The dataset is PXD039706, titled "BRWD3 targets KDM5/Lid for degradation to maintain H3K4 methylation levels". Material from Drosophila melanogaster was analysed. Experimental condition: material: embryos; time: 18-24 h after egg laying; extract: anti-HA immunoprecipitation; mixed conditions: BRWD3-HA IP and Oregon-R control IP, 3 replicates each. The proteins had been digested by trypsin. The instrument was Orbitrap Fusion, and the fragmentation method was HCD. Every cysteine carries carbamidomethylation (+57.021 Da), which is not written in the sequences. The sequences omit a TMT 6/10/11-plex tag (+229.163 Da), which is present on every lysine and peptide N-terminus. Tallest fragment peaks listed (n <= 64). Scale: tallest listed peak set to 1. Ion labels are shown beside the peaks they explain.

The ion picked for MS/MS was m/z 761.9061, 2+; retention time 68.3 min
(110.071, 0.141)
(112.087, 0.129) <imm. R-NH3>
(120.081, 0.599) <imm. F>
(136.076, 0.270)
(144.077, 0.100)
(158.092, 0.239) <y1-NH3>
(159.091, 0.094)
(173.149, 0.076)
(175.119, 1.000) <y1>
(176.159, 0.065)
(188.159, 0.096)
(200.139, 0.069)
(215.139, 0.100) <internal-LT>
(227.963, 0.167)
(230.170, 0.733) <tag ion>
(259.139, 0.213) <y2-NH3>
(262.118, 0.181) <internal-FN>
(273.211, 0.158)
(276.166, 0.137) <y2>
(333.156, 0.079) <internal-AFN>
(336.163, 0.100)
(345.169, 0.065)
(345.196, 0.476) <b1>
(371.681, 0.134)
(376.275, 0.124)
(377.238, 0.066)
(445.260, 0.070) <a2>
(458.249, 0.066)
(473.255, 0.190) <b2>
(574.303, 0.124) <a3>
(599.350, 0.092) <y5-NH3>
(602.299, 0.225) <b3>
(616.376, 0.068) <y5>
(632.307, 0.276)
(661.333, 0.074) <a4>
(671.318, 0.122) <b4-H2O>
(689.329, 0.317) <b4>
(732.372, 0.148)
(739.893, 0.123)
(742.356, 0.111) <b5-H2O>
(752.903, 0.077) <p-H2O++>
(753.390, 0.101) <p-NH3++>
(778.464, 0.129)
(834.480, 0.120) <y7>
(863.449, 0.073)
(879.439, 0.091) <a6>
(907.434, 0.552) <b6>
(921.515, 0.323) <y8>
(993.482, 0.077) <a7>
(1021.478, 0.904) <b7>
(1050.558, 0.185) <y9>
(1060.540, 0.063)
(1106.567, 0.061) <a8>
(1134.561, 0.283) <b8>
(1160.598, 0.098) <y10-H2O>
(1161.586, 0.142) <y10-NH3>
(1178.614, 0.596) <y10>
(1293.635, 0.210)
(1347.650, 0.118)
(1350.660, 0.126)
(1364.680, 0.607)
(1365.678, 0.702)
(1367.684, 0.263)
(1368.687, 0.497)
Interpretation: DQESAFNLLTR
Certainty: secure
Lower-ranked matches: none
PTMs: only the fixed ones
Calculated monoisotopic mass: 1521.7990 Da
Explained intensity: 63%
Cleavages seen: 9 of 10
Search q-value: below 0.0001
Source protein: Not1, isoform H (Not1, A0A0B4LEZ3)
Residues: 1771-1781
Protein's organism: Drosophila melanogaster
Precursor neutral mass: 1521.798 Da